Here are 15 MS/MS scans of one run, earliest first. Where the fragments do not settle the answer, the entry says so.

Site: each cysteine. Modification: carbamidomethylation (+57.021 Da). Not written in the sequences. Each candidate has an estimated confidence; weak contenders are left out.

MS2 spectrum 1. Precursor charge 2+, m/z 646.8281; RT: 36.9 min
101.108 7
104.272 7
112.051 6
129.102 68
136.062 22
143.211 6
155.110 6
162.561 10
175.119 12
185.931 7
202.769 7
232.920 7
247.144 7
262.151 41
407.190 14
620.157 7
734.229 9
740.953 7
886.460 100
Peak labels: {"175.119": "y1", "262.151": "y2", "886.460": "y8", "407.190": "b3", "101.108": "a1"}
Leading candidate: KYDPLAVEDSR
Confidence: 90%
Modified residues: none; Molecular formula: C56H89N15O20; Calculated mass: 1291.6408 Da; Backbone bonds with an ion: 3 of 10; Order not fixed by the main ion series: K1-D3, P4-D9

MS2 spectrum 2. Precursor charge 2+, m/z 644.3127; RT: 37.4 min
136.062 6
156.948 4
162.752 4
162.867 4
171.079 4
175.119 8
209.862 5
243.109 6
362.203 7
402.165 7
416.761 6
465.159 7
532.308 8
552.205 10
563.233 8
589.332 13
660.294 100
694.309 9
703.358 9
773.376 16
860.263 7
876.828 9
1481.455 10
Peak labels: {"175.119": "y1", "563.233": "y5", "660.294": "y6", "773.376": "y7", "402.165": "b4"}
Leading candidate: GTQDILPGESDR
Confidence: 90%
Modified residues: none; Molecular formula: C52H86N16O22; Calculated mass: 1286.6103 Da; Backbone bonds with an ion: 5 of 11; Order not fixed by the main ion series: G1-D4, G8-D11

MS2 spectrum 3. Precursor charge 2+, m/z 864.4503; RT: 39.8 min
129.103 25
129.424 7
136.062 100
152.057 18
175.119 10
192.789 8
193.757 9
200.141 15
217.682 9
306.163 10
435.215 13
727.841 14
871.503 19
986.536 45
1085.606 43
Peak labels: {"175.119": "y1", "871.503": "y8", "986.536": "y9", "1085.606": "y10", "200.141": "a2"}
Leading candidate: NLDDGKVDSVSVQPVR
Confidence: 90%
Modified residues: none; Molecular formula: C72H122N22O27; Calculated mass: 1726.8850 Da; Backbone bonds with an ion: 4 of 15; Order not fixed by the main ion series: N1-K6, S9-V15

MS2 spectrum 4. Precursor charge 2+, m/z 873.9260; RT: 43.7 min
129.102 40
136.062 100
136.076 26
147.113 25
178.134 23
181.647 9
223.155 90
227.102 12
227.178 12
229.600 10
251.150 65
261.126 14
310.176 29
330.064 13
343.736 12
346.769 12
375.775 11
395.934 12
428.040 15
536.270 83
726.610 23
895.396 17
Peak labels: {"147.113": "y1", "310.176": "y2", "536.270": "y4", "251.150": "b2", "129.102": "y1-H2O", "223.155": "a2", "227.102": "int. PE", "136.076": "imm Y"}
Leading candidate: HIFNTNDVGNVPEYK
Confidence: 90%
Modified residues: none; Molecular formula: C78H115N21O25; Calculated mass: 1745.8373 Da; Backbone bonds with an ion: 4 of 14; Order not fixed by the main ion series: H1-I2, F3-V11, P12-E13

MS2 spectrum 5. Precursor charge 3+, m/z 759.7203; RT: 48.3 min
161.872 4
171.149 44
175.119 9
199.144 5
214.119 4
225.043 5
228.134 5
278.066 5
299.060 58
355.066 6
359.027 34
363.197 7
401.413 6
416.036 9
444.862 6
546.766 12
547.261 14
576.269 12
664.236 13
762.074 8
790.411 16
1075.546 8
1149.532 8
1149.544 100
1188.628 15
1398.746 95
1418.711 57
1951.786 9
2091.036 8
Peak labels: {"175.119": "y1", "363.197": "y3", "790.411": "y7", "1075.546": "y10", "1188.628": "y11", "1398.746": "y13", "199.144": "b2", "171.149": "a2"}
Leading candidate: VVQDGNEHPIIGLDNEALSTR
Confidence: 90%
Modified residues: none; Molecular formula: C96H157N29O35; Calculated mass: 2276.1397 Da; Backbone bonds with an ion: 7 of 20; Order not fixed by the main ion series: Q3-H8, P9-I10, G12-D14, N15-L18, S19-T20

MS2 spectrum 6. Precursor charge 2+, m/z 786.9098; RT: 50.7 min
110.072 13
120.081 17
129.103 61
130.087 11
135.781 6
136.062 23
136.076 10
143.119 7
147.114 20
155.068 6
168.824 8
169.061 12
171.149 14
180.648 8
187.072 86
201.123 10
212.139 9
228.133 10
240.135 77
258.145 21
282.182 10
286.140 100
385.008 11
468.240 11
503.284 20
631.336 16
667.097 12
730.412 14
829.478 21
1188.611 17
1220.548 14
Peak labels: {"147.114": "y1", "503.284": "y4", "631.336": "y5", "730.412": "y6", "829.478": "y7", "1188.611": "y10", "187.072": "b2", "286.140": "b3", "129.103": "y1-H2O", "130.087": "y1-NH3", "169.061": "b2-H2O", "468.240": "b5-H2O", "258.145": "a3", "201.123": "int. VT", "228.133": "int. VQ"}
Leading candidate: EGVVTEEVVQNIEK
Confidence: 99%
Modified residues: none; Molecular formula: C67H113N17O26; Calculated mass: 1571.8043 Da; Backbone bonds with an ion: 8 of 13; Order not fixed by the main ion series: E1-G2, T5-E7, N11-E13

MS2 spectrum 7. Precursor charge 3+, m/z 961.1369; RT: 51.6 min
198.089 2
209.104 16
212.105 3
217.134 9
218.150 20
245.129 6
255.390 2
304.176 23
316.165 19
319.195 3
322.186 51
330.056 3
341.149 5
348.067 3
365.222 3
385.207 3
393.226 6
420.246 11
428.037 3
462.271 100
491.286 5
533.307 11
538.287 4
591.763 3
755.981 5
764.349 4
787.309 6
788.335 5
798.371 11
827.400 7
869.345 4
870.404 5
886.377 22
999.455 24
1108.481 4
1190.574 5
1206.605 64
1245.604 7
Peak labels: {"218.150": "y2", "319.195": "y3", "420.246": "y4", "491.286": "y5", "1206.605": "y11", "999.455": "y18++", "322.186": "b3", "393.226": "b4", "304.176": "b3-H2O", "209.104": "int. HA", "217.134": "int. PF-CO", "245.129": "int. PF"}
Leading candidate: AIHAGFTSVMIDASHHPFEENVATTAK
Confidence: 90%
Modified residues: none; Molecular formula: C127H193N35O40S; Calculated mass: 2880.3865 Da; Backbone bonds with an ion: 8 of 26; Order not fixed by the main ion series: A1-H3, G5-V9, M10-H16, P17-V22, A26-K27

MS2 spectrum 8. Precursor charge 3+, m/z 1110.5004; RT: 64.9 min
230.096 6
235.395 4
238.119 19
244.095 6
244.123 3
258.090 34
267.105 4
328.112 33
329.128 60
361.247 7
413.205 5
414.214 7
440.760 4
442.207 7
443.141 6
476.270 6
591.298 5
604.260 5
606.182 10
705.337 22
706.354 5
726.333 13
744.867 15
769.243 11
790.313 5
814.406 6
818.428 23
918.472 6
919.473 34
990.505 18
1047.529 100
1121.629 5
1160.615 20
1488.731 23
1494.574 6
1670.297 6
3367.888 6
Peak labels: {"361.247": "y3", "476.270": "y4", "591.298": "y5", "705.337": "y6", "818.428": "y7", "919.473": "y8", "990.505": "y9", "1047.529": "y10", "1160.615": "y11", "1488.731": "y14", "744.867": "y14++", "918.472": "y17++", "726.333": "b7", "1494.574": "b13", "230.096": "int. PC-CO", "244.095": "int. QD", "258.090": "int. PC", "328.112": "int. DPD", "329.128": "int. APC", "443.141": "int. DPDD", "604.260": "int. PDDIY"}
Leading candidate: AVDPDDIYSQDCDIYAPCALGATINDDTIK
Confidence: 90%
Modified residues: only the fixed ones; Molecular formula: C141H217N35O54S2; Calculated mass: 3328.4752 Da; Backbone bonds with an ion: 12 of 29; Order not fixed by the main ion series: A1-I7, Y8-D13, I14-A16, P17-A19, T28-K30

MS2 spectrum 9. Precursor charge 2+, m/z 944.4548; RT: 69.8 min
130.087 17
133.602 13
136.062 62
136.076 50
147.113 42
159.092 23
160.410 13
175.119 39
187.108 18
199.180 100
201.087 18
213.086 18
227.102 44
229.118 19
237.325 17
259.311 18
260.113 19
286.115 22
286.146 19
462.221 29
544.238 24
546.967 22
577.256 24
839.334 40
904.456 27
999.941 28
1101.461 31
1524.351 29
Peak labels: {"147.113": "y1", "462.221": "y4", "577.256": "y5", "839.334": "y7", "1101.461": "y9", "130.087": "y1-NH3", "199.180": "a2", "201.087": "int. EA", "136.076": "imm Y"}
Leading candidate: IIGNEFIYVFDDEADK
Confidence: 90%
Modified residues: none; Molecular formula: C87H126N18O29; Calculated mass: 1886.8938 Da; Backbone bonds with an ion: 5 of 15; Order not fixed by the main ion series: I1-I7, Y8-V9, F10-D11, E13-D15

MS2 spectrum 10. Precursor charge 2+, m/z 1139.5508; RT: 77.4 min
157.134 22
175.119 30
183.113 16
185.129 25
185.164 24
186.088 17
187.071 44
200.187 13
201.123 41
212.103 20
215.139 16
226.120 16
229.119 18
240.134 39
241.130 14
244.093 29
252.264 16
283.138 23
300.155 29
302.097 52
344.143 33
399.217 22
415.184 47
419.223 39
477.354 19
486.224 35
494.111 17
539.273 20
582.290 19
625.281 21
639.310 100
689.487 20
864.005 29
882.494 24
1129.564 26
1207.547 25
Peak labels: {"419.223": "y4", "582.290": "y5", "639.310": "y6", "187.071": "b2", "302.097": "b3", "415.184": "b4", "625.281": "b6-H2O", "300.155": "int. ADL", "344.143": "int. DLD"}
Leading candidate: DADLDLAASSIVYSAFGYSGQK
Confidence: 90%
Modified residues: none; Molecular formula: C101H152N24O36; Calculated mass: 2277.0801 Da; Backbone bonds with an ion: 6 of 21; Order not fixed by the main ion series: D1-A2, D5-F16, S19-K22

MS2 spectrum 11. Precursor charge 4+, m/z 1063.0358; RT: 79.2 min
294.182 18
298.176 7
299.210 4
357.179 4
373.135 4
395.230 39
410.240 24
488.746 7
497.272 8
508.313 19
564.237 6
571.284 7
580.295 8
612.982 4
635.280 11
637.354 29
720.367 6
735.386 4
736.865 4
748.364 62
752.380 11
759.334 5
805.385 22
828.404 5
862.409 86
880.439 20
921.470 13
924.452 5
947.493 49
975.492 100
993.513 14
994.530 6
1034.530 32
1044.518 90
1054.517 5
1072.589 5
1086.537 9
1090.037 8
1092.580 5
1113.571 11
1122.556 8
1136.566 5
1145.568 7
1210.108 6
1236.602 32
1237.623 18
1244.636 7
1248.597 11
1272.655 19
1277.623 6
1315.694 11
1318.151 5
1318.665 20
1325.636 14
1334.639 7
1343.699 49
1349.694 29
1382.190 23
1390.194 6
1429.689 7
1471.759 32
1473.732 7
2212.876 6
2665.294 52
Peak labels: {"294.182": "y2", "395.230": "y3", "508.313": "y4", "637.354": "y5", "752.380": "y6", "880.439": "y7", "993.513": "y8", "497.272": "y8++", "1122.556": "y9", "1236.602": "y10", "1349.694": "y11", "1054.517": "y17++", "1090.037": "y18++", "2665.294": "y22", "564.237": "b4", "635.280": "b5", "748.364": "b6", "805.385": "b7", "862.409": "b8", "975.492": "b9", "580.295": "b11++", "1272.655": "b12", "1343.699": "b13", "1471.759": "b14", "1318.151": "b24++", "1382.190": "b25++", "488.746": "y8-NH3++", "1145.568": "y19-NH3++", "1044.518": "b10-H2O", "571.284": "b11-H2O++", "1244.636": "b23-H2O++", "720.367": "a6", "947.493": "a9", "1315.694": "a13", "298.176": "int. ISP", "357.179": "int. NLE", "373.135": "int. QDE", "410.240": "int. PLAQ"}
Leading candidate: DRYEAIGGISPLAQITEQQAHNLEQHLNEIQDEITFK
Confidence: 99%
Modified residues: none; Molecular formula: C185H290N52O63; Calculated mass: 4248.1087 Da; Backbone bonds with an ion: 25 of 36; Order not fixed by the main ion series: D1-E4, S10-P11, T16-Q19, H21-E24, F36-K37

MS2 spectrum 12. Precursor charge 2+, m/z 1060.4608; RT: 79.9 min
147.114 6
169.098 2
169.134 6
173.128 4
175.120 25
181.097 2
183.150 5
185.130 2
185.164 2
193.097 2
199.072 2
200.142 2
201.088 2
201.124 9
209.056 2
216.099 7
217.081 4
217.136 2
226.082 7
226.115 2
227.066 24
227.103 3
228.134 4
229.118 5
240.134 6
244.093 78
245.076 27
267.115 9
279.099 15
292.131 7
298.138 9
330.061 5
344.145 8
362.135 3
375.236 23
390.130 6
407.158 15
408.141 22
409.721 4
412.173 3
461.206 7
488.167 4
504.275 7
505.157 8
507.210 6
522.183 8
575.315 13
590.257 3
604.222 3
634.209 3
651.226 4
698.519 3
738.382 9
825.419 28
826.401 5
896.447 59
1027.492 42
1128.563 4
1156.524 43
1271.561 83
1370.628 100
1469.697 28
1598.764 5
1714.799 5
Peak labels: {"175.120": "y1", "375.236": "y3", "504.275": "y4", "575.315": "y5", "738.382": "y6", "825.419": "y7", "896.447": "y8", "1027.492": "y9", "1156.524": "y10", "1271.561": "y11", "1370.628": "y12", "1469.697": "y13", "244.093": "b2", "407.158": "b3", "522.183": "b4", "651.226": "b5", "226.082": "b2-H2O", "227.066": "b2-NH3", "390.130": "b3-NH3", "505.157": "b4-NH3", "634.209": "b5-NH3", "216.099": "a2", "173.128": "int. SL-CO", "199.072": "int. ES-H2O", "201.088": "int. AE", "201.124": "int. SL", "217.081": "int. ES", "229.118": "int. EV", "245.076": "int. DE", "279.099": "int. YD", "292.131": "int. QY", "344.145": "int. DEV", "408.141": "int. YDE", "507.210": "int. YDEV"}
Leading candidate: DQYDEVVDEMASYAESLR
Confidence: 99%
Modified residues: none; Molecular formula: C89H134N22O36S; Calculated mass: 2118.9052 Da; Backbone bonds with an ion: 15 of 17; Order not fixed by the main ion series: D1-Q2, S16-L17

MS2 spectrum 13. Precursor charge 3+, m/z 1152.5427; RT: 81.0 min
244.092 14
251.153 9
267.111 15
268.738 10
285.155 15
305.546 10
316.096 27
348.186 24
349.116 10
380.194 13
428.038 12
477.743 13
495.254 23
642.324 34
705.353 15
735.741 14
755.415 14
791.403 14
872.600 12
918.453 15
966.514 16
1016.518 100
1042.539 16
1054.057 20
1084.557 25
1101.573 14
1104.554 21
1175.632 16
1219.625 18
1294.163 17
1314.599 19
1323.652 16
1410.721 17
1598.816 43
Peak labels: {"348.186": "y3", "495.254": "y4", "642.324": "y5", "755.415": "y6", "1084.557": "y9", "705.353": "y12++", "285.155": "b3", "380.194": "int. EHL"}
Leading candidate: GVQGM[Oxidation]GTNEDDFVEHLISTSTHDTILFFSNK
Confidence: 60%

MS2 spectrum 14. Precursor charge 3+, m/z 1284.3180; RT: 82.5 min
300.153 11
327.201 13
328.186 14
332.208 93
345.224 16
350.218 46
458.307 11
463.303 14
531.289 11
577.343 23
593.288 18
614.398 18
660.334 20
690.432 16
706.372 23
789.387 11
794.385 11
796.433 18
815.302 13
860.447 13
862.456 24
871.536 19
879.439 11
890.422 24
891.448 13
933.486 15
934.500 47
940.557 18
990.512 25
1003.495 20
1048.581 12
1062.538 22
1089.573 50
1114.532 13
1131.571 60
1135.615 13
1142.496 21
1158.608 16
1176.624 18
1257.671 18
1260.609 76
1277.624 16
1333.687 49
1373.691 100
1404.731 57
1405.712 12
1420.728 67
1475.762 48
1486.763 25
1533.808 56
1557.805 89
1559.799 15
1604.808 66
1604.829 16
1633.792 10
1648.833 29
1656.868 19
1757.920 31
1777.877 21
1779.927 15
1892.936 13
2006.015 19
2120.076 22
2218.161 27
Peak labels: {"531.289": "y4", "660.334": "y5", "789.387": "y6", "890.422": "y7", "1003.495": "y8", "1131.571": "y9", "1260.609": "y10", "1373.691": "y11", "1486.763": "y12", "1557.805": "y13", "1656.868": "y14", "1757.920": "y15", "1114.532": "y9-NH3", "934.500": "y16-H2O++", "815.302": "b7-H2O", "1142.496": "b10-NH3", "327.201": "int. LNV"}
Leading candidate: QEETETDLNVLAKTYTEKTVAILEQLTEEQLDR
Confidence: 90%
Modified residues: none; Molecular formula: C165H272N42O63; Calculated mass: 3849.9371 Da; Backbone bonds with an ion: 12 of 32; Order not fixed by the main ion series: Q1-K18, Q30-R33

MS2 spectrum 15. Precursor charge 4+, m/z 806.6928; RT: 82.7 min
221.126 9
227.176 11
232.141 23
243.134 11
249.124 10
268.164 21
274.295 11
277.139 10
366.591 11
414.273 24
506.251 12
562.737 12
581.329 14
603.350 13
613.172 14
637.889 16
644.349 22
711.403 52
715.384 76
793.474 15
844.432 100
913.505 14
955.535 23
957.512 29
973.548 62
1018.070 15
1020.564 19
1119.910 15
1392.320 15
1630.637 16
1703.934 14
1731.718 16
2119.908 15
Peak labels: {"232.141": "y2", "644.349": "y6", "715.384": "y7", "844.432": "y8", "957.512": "y9", "973.548": "b9", "1020.564": "b18++", "955.535": "b9-H2O", "227.176": "int. II", "243.134": "int. IE", "249.124": "int. TF"}
Leading candidate: VDGRIIFATFASNIHRLQQVIEAAVQNGR
Confidence: 90%
Modified residues: none; Molecular formula: C142H231N45O41; Calculated mass: 3222.7374 Da; Backbone bonds with an ion: 7 of 28; Order not fixed by the main ion series: V1-T9, F10-Q18, Q19-V20, A24-N27, G28-R29

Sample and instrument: Sample details: organism: Bacillus sp. Proteins were proteolysed with trypsin.